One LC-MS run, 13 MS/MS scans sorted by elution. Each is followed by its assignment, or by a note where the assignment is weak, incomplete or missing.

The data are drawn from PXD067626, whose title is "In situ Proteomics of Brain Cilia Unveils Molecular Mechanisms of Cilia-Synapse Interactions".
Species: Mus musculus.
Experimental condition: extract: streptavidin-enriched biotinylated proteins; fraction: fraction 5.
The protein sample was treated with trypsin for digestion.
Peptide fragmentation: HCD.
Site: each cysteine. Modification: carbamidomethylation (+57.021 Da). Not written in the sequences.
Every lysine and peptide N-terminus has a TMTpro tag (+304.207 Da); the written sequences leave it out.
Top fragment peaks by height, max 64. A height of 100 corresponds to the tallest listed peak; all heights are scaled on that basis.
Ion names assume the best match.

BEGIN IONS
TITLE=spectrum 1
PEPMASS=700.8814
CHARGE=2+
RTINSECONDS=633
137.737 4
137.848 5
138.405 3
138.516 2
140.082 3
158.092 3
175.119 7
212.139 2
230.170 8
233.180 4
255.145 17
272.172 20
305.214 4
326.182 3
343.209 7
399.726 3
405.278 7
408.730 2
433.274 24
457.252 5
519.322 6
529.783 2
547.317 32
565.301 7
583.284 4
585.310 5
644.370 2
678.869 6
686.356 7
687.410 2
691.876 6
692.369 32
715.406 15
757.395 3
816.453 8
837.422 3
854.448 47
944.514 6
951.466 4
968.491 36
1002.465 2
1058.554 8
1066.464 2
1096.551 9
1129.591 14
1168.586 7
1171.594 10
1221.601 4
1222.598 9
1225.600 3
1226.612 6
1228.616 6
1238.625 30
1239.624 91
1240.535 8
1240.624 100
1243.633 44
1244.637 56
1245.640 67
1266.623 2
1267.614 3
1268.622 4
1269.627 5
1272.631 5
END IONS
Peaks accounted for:
y1 +R 175.119
y2 +P 272.172
y3 +A 343.209
y4 +N 457.252
y5 +Q 585.310
y6 +T 686.356
y7 +A 757.395
y8 +P 854.448
y9 +N 968.491
b1 +Q 433.274
b2 +N 547.317
b3 +P 644.370
b4 +A 715.406
b5 +T 816.453
b6 +Q 944.514
b7 +N 1058.554
b8 +A 1129.591
y1-NH3 158.092
y2-NH3 255.145
y3-NH3 326.182
y8-NH3 837.422
y9-NH3 951.466
a1 405.278
a2 519.322
a4 687.410
precursor-H2O++ 691.876
precursor-NH3++ 692.369
internal PATQNA 583.284
cleaved tag 305.214
Best candidate: QNPATQNAPR [0.99]
Organism: Mus musculus | Measured neutral mass: 1399.748 Da

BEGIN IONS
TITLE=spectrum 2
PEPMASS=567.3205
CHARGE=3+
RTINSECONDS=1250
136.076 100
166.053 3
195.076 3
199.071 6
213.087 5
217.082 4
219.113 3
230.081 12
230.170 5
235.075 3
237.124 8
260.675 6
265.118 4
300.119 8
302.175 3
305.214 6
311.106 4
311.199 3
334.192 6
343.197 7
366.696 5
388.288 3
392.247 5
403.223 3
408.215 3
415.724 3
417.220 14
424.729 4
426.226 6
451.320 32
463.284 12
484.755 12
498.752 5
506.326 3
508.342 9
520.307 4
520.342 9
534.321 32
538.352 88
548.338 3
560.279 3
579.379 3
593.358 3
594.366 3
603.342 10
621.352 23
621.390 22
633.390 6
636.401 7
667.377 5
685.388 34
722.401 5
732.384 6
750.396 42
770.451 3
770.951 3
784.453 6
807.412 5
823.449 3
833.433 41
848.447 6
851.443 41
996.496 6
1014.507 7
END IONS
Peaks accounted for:
y1 +K 451.320
y2 +G 508.342
y3 +A 579.379
y4 +G 636.401
b2 +QS 520.307
b3 +L 633.390
cleaved tag 305.214
Best candidate: QSLSQSEGAGK [0.90]
Organism: Mus musculus | Measured neutral mass: 1698.940 Da

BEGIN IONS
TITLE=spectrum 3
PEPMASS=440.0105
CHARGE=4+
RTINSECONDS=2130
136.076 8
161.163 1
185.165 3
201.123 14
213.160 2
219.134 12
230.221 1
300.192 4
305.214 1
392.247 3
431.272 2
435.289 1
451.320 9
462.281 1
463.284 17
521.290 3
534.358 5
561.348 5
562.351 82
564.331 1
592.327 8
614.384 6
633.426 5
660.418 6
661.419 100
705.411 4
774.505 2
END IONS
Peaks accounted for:
y1 +K 451.320
y5+++ 305.214
b2 +ES 521.290
Best candidate: ESEHGLLVHK [0.70]
Measured neutral mass: 1756.013 Da

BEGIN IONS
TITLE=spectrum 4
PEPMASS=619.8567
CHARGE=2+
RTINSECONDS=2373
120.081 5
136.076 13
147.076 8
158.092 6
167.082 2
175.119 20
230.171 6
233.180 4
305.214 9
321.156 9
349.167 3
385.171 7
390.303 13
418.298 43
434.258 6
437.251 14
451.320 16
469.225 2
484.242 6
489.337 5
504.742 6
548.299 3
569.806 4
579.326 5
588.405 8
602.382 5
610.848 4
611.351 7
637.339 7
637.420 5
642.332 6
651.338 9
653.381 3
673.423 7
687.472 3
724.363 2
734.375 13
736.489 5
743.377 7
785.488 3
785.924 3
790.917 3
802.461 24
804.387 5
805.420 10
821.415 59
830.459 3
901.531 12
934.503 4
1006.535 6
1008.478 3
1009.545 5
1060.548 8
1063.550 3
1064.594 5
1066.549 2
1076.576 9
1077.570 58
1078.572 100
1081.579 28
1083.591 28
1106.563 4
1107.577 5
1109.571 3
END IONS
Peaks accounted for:
y1 +R 175.119
y3 +VY 437.251
y6 +SAE 724.363
y7 +P 821.415
b1 +L 418.298
b3 +PS 602.382
b4 +A 673.423
b5 +E 802.461
b6 +V 901.531
b7 +Y 1064.594
y1-NH3 158.092
y2-NH3 321.156
y7-NH3 804.387
a1 390.303
precursor-H2O++ 610.848
internal PSAE 385.171
internal PSAEV 484.242
immonium Y 136.076
cleaved tag 305.214
Best candidate: LPSAEVYR [0.99]
Organism: Mus musculus | Measured neutral mass: 1237.699 Da

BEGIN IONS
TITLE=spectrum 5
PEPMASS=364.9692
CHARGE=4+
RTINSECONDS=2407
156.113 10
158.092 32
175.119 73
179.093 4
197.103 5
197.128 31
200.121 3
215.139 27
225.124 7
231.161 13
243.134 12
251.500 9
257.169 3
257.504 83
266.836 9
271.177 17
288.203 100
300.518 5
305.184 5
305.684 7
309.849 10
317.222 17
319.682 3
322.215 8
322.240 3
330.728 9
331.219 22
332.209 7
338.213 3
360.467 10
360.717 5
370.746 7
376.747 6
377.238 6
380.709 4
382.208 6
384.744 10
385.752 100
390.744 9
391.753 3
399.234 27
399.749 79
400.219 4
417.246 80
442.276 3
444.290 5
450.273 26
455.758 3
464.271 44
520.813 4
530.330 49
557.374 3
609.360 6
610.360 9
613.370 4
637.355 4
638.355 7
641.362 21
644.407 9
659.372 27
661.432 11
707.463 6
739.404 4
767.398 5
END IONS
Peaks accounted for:
y1 +R 175.119
y2 +L 288.203
y3 +E 417.246
y4 +L 530.330
y5 +E 659.372
b1++ +R 231.161
b3 +LS 661.432
b3++ 331.219
b4++ +H 399.749
b4+++ 266.836
b5++ +E 464.271
b5+++ 309.849
b6++ +L 520.813
y1-NH3 158.092
y2-NH3 271.177
y3-H2O 399.234
y3-NH3 400.219
y3-H2O++ 200.121
y5-H2O 641.362
b2-NH3 557.374
b3-NH3 644.407
b3-H2O++ 322.215
b4-H2O++ 390.744
b5-NH3++ 455.758
precursor-H2O++++ 360.467
internal EL-CO 215.139
internal EL-H2O 225.124
internal EL 243.134
precursor-H2O++++ iso1 360.717
Best candidate: RLSHELELR [0.99]
Organism: Mus musculus | Measured neutral mass: 1455.848 Da

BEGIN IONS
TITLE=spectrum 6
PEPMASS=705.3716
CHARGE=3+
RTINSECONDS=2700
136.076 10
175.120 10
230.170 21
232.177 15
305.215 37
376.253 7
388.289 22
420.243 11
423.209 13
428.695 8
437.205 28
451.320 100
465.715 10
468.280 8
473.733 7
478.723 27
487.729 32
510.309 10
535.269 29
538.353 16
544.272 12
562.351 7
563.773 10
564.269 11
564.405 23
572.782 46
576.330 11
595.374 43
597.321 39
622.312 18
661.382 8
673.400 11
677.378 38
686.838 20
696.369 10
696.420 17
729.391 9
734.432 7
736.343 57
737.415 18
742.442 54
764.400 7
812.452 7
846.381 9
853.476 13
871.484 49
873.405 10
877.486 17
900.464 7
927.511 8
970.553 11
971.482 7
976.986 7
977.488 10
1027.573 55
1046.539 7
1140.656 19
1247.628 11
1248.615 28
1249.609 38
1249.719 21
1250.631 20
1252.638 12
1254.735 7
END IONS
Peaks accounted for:
y1 +K 451.320
y2 +S 538.353
y3 +G 595.374
y4 +F 742.442
y5 +E 871.484
y6 +V 970.553
y7 +G 1027.573
y8 +I 1140.656
b1 +D 420.243
b2 +D 535.269
b4 +SN 736.343
b5 +H 873.405
b5++ 437.205
b6++ +T 487.729
b7++ +I 544.272
b8++ +G 572.782
b10++ +VE 686.838
y5-H2O 853.476
b5-NH3++ 428.695
b6-H2O++ 478.723
b8-H2O++ 563.773
b8-NH3++ 564.269
cleaved tag 305.215
Best candidate: DDSNHTIGVEFGSK [0.99]
Organism: Mus musculus | Measured neutral mass: 2113.093 Da

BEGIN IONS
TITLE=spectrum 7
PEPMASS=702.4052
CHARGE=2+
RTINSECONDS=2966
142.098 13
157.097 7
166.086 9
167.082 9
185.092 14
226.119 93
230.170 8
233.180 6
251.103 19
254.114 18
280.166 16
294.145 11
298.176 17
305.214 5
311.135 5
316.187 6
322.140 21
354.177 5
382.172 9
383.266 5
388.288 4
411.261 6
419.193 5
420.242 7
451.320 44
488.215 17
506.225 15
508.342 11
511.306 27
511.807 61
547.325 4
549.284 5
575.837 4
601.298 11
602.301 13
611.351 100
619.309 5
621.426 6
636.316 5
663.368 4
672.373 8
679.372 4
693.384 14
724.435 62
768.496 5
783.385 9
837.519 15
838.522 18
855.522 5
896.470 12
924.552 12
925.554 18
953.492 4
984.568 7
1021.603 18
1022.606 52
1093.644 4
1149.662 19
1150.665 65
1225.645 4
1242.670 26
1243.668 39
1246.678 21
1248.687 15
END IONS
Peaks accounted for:
y1 +K 451.320
y2 +G 508.342
y3 +L 621.426
y4 +F 768.496
y5 +S 855.522
y6 +E 984.568
b1 +D 420.242
b2 +E 549.284
b3 +S 636.316
b4 +F 783.385
b5 +L 896.470
b6 +G 953.492
y5-H2O 837.519
cleaved tag 305.214
Best candidate: DESFLGK [0.90]
Organism: Mus musculus | Measured neutral mass: 1402.796 Da

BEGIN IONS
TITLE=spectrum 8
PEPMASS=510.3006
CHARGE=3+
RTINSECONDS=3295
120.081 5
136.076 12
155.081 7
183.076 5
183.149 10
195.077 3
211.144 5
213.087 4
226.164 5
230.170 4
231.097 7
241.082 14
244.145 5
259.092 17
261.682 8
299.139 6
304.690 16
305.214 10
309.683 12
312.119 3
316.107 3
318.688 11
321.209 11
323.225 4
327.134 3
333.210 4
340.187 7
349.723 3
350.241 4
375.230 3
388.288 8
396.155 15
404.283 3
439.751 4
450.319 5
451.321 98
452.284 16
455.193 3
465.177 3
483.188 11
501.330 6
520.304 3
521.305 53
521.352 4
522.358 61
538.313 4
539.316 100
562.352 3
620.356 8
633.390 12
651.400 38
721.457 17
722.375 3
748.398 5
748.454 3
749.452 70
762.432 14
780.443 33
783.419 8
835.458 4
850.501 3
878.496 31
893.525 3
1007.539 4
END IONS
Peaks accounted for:
y1 +K 451.321
y1++ 226.164
y2 +A 522.358
y2++ 261.682
y3 +E 651.400
y4 +E 780.443
y5 +I 893.525
b1 +F 452.284
b2 +S 539.316
b4 +PI 749.452
b5 +E 878.496
b6 +E 1007.539
y3-H2O 633.390
y4-H2O 762.432
b2-H2O 521.305
a4 721.457
a5 850.501
internal PI-CO 183.149
internal PI 211.144
internal EE-CO 231.097
internal EE-H2O 241.082
internal EE 259.092
internal PIE 340.187
immonium F 120.081
cleaved tag 305.214
Best candidate: FSPIEEAK [0.99]
Organism: Mus musculus | Measured neutral mass: 1527.880 Da

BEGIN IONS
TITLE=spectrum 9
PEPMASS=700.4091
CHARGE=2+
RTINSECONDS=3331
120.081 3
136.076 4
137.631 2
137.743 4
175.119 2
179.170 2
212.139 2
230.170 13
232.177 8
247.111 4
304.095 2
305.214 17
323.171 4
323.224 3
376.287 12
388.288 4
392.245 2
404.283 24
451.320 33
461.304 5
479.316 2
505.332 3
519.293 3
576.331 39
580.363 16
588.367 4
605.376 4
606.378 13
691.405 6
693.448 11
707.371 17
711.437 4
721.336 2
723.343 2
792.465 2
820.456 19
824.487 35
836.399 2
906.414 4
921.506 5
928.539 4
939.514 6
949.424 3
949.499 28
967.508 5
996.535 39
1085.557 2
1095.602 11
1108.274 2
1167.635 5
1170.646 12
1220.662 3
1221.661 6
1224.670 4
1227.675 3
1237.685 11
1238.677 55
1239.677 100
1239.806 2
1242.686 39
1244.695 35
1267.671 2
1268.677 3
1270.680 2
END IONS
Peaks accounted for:
y1 +K 451.320
y2 +E 580.363
y3 +L 693.448
y4 +M 824.487
y5 +D 939.514
y6 +G 996.535
b1 +V 404.283
b2 +G 461.304
b3 +D 576.331
b4 +M 707.371
b5 +L 820.456
b6 +E 949.499
y5-H2O 921.506
a1 376.287
a5 792.465
precursor-H2O++ 691.405
internal GDM 304.095
cleaved tag 305.214
Best candidate: VGDMLEK [0.99]
Organism: Mus musculus | Measured neutral mass: 1398.804 Da

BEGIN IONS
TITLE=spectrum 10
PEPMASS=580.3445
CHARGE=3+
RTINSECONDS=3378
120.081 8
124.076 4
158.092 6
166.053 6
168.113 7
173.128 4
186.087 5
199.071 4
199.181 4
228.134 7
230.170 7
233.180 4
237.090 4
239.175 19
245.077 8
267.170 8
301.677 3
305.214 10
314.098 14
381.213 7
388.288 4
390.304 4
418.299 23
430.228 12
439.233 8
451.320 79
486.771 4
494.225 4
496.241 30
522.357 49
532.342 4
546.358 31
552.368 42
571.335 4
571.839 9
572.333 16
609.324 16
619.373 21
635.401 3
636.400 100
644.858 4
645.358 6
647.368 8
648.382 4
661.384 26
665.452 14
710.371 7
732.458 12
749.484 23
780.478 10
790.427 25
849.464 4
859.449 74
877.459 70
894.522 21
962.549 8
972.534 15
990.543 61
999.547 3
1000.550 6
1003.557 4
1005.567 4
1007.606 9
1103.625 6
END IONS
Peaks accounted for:
y1 +K 451.320
y2 +A 522.357
y3 +N 636.400
y4 +I 749.484
b1 +I 418.299
b2 +Q 546.358
b3 +D 661.384
b4 +E 790.427
b5 +S 877.459
b6 +L 990.543
b7 +I 1103.625
y3-NH3 619.373
y4-NH3 732.458
b5-H2O 859.449
b6-H2O 972.534
a1 390.304
a5 849.464
a6 962.549
internal NA-CO 158.092
internal NA 186.087
internal IN 228.134
internal DE 245.077
cleaved tag 305.214
Best candidate: IQDESLINAK [0.99]
Organism: Mus musculus | Measured neutral mass: 1738.012 Da

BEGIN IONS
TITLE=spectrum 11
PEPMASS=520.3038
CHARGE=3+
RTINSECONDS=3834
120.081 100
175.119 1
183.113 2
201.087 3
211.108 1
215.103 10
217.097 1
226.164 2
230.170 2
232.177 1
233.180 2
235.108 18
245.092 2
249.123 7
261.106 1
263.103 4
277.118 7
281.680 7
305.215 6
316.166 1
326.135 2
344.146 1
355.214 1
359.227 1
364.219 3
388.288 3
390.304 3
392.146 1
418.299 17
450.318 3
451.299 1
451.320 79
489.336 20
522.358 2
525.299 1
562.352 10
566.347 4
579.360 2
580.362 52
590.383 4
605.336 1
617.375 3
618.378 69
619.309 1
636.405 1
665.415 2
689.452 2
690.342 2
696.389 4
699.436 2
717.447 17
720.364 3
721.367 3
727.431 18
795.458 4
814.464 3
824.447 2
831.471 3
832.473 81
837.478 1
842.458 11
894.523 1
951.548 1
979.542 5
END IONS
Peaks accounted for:
y1 +K 451.320
y1++ 226.164
y2 +E 580.362
y3 +F 727.431
y3++ 364.219
y4 +D 842.458
b1 +I 418.299
b2 +A 489.336
b3 +E 618.378
b4 +V 717.447
b5 +D 832.473
b6 +F 979.542
y2-H2O 562.352
y2-H2O++ 281.680
y3-H2O++ 355.214
y4-H2O 824.447
b4-H2O 699.436
b5-H2O 814.464
a1 390.304
a3 590.383
a4 689.452
a6 951.548
internal AE 201.087
internal VD 215.103
internal DF-CO 235.108
internal FE-CO 249.123
internal DF 263.103
internal FE 277.118
internal EVD-H2O 326.135
internal EVD 344.146
internal DFE 392.146
immonium F 120.081
cleaved tag 305.215
Best candidate: IAEVDFEK [0.99]
Organism: Mus musculus | Measured neutral mass: 1557.890 Da

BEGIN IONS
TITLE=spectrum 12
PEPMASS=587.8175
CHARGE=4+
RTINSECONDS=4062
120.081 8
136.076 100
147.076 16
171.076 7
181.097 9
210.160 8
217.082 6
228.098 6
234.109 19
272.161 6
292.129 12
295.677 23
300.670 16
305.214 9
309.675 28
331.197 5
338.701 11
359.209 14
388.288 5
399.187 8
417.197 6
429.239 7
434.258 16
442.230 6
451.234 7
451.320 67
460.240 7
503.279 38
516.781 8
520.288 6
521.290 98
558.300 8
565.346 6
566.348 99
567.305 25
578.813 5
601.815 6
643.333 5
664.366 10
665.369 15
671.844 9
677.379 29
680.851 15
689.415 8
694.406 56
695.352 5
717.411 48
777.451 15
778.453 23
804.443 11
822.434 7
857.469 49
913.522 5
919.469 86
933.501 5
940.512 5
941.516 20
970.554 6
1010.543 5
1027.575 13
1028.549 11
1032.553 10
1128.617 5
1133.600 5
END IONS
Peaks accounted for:
y1 +K 451.320
y2 +D 566.348
y3 +Q 694.406
y4 +Y 857.469
y4++ 429.239
y5 +L 970.554
y6 +G 1027.575
y7 +T 1128.617
b1 +E 434.258
b2 +S 521.290
b4 +PV 717.411
b5 +S 804.443
b6 +D 919.469
b7 +L 1032.553
b8 +T 1133.600
y3-NH3 677.379
y3-H2O++ 338.701
y6-NH3 1010.543
b2-H2O 503.279
a4 689.415
internal TGL 272.161
internal YQ 292.129
internal PVSD 399.187
internal SDLT 417.197
immonium Y 136.076
cleaved tag 305.214
Best candidate: ESPVSDLTSTGLYQDK [0.99]
Organism: Mus musculus | Measured neutral mass: 2347.241 Da

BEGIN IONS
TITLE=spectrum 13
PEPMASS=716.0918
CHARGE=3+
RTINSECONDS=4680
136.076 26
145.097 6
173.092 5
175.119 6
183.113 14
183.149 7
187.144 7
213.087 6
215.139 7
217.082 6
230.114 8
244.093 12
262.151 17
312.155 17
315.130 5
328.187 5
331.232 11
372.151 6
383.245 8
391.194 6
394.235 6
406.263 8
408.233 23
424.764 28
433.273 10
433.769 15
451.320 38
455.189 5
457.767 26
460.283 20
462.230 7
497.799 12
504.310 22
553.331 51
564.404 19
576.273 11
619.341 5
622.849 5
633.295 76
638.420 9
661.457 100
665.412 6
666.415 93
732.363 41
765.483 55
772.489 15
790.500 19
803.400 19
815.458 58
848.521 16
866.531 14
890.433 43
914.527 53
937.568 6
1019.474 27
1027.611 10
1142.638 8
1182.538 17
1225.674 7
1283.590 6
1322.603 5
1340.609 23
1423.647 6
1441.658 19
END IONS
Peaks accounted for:
y1 +K 451.320
y2 +L 564.404
y3 +P 661.457
y3++ 331.232
y4 +E 790.500
y9++ 666.415
b1 +Q 433.273
b2 +A 504.310
b5 +PDV 815.458
b6 +V 914.527
b7 +L 1027.611
b8 +D 1142.638
y4-H2O 772.489
b9-H2O 1225.674
internal PDV 312.155
internal VLD 328.187
Best candidate: QAPDVVLDTLEPLK [0.99]
Organism: Mus musculus | Measured neutral mass: 2145.254 Da